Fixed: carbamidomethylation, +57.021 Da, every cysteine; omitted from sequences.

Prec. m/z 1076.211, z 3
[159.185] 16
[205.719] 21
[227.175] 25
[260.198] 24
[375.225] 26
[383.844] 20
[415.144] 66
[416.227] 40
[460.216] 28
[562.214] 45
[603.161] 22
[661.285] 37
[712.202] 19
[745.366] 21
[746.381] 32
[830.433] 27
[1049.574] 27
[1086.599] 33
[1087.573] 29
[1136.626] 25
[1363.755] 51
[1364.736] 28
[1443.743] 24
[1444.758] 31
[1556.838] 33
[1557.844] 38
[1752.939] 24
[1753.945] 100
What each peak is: 260.198: y(2), 375.225: y(3), 1136.626: y(10), 1363.755: y(12)
Top candidate: GQSTPFTNVSAIPSDDFVVQSGEVYLIDLK
How sure: uncertain, 60%
Observed mass: 3225.611 Da

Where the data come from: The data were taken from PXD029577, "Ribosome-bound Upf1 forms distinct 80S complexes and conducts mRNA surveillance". Sample origin: Saccharomyces cerevisiae. The study asks when and how the nonsense-mediated mRNA decay factors Upf1, Upf2 and Upf3 associate with ribosomes in yeast. FLAG-tagged wild-type and mutant Upf proteins were immunopurified with their bound ribosomes, and the input and immunopurified ribosome fractions were analysed by mass spectrometry. Biological triplicates of each strain were measured in technical triplicate. Sample conditions: method: Orbitrap Fusion Lumos, C-terminal FLAG tag dataset. Digestion of the proteins employed trypsin.